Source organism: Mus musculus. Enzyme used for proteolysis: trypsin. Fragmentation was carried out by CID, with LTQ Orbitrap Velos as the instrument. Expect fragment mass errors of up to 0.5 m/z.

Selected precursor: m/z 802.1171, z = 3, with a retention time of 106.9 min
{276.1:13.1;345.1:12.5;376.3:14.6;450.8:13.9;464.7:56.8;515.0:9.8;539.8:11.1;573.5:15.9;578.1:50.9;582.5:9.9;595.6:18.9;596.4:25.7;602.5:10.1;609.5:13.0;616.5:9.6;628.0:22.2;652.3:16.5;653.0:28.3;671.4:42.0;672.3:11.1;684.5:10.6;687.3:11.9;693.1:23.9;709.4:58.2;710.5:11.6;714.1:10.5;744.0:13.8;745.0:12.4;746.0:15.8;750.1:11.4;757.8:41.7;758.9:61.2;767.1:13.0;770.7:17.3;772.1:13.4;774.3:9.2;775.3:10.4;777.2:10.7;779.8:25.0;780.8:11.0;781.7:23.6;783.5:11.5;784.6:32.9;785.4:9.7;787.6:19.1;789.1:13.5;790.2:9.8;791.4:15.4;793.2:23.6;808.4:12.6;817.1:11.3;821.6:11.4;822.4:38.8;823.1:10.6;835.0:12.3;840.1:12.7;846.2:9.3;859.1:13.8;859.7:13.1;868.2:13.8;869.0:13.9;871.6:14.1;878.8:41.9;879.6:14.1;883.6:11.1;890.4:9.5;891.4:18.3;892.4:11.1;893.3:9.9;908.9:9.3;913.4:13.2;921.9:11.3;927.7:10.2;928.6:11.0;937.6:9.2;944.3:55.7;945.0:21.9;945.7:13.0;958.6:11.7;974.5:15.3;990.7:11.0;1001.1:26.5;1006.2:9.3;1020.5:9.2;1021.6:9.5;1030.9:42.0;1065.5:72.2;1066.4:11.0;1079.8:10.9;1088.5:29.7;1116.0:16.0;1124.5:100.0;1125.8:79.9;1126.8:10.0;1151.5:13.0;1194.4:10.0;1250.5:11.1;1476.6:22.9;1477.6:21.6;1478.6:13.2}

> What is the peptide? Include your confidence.
[TMT6plex]-DILK[TMT6plex]PEVMEEIMLETR
Probability: 0.99

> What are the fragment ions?
276.1 [y2]; 345.1 [b1]; 464.7 [b4²⁺]; 578.1 [b6²⁺]; 693.1 [b8²⁺]; 757.8 [b9²⁺]; 822.4 [b10²⁺]; 878.8 [b11²⁺]; 891.4 [y7]; 892.4 [y7 M+1]; 928.6 [b4]; 944.3 [b12²⁺]; 1020.5 [y8]; 1030.9 [y15²⁺]; 1065.5 [b14²⁺]; 1151.5 [y9]; 1250.5 [y10]; 1476.6 [y12]; 1477.6 [y12 M+1]

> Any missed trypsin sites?
Missed cleavages: none.

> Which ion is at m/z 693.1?
You are looking at b8²⁺ at m/z 693.1, which corresponds to the first 8 residues (DILKPEVM), charge 2+.